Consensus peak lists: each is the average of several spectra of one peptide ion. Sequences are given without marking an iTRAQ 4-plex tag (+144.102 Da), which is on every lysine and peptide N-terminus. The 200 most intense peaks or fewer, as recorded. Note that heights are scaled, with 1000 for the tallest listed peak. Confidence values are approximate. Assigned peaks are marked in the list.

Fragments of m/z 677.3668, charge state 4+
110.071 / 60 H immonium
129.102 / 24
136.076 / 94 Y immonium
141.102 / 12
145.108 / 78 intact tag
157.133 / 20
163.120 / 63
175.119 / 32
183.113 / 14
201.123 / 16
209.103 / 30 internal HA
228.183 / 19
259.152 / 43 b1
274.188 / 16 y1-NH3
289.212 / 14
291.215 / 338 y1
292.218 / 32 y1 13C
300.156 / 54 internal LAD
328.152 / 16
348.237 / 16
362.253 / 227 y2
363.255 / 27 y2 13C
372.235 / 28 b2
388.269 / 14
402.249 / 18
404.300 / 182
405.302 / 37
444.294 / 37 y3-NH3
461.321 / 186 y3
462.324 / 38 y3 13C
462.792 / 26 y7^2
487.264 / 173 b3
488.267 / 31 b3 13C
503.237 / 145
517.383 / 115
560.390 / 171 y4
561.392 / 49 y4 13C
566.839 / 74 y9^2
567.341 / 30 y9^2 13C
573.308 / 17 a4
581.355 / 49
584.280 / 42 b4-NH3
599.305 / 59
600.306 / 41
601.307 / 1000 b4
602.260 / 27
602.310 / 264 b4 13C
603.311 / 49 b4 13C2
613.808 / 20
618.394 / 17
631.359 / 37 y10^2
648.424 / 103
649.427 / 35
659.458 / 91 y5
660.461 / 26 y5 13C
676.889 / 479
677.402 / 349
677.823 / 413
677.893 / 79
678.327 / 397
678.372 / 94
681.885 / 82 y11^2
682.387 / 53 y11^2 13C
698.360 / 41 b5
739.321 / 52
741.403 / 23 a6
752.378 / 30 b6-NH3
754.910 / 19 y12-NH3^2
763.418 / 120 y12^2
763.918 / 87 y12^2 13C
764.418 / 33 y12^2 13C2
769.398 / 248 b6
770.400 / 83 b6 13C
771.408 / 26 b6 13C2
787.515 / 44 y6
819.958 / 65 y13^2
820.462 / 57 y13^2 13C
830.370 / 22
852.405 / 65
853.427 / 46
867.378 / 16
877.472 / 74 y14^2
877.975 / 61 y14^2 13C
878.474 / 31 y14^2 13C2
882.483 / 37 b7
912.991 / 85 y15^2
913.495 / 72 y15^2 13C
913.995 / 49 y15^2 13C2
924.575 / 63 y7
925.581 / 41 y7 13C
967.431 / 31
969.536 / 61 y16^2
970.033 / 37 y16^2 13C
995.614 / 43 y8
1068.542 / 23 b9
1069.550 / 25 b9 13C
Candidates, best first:
1. NIDNPALADIYTEHAHQVVVAK	confident
Modified residues: only the fixed ones | Chemical formula: C115[13C]6H192N32[15N]2O36 | Calculated mass: 2705.4380 Da | Intensity explained: 62% | Residues the ladder does not order: none

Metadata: Sample species: Plasmodium falciparum. Fragmented using HCD.